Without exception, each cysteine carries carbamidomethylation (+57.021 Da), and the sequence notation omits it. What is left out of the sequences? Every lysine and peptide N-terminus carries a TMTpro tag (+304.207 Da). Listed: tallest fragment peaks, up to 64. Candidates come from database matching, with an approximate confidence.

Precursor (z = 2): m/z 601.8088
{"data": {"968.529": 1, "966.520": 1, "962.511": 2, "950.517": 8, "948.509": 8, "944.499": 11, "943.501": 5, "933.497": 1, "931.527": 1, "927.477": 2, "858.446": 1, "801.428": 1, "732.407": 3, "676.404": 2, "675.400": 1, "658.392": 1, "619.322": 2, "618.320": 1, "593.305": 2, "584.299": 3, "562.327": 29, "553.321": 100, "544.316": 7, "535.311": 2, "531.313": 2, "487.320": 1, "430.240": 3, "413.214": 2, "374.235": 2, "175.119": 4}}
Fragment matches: 175.12 = y(1) +R, 430.24 = y(4) +PSA, 618.32 = y(6) +ST, 413.21 = y(4)-NH3, 487.32 = b(2)-H3PO4, 675.40 = b(4)-H3PO4, 593.31 = parent-NH3^2
Best match: S[Phospho]ISTPSAR (confidence 0.90)
PTMs: phosphorylation on S1
Formula: C41[13C]7H85N12[15N]2O19P
Calculated mass: 1201.6029 Da
Precursor error: +0.2 ppm
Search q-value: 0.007
Residues the ladder does not order: S1-I2, S3-T4, P5-A7

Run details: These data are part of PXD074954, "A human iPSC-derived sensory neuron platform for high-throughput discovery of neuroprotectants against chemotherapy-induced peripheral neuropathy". Biological source: Homo sapiens. Recorded for this sample: run type: fraction series; extract: Fe-NTA phosphopeptide enrichment; fraction: 21. Proteins were digested with trypsin. Instrument used: Orbitrap Ascend. Fragmentation used: HCD.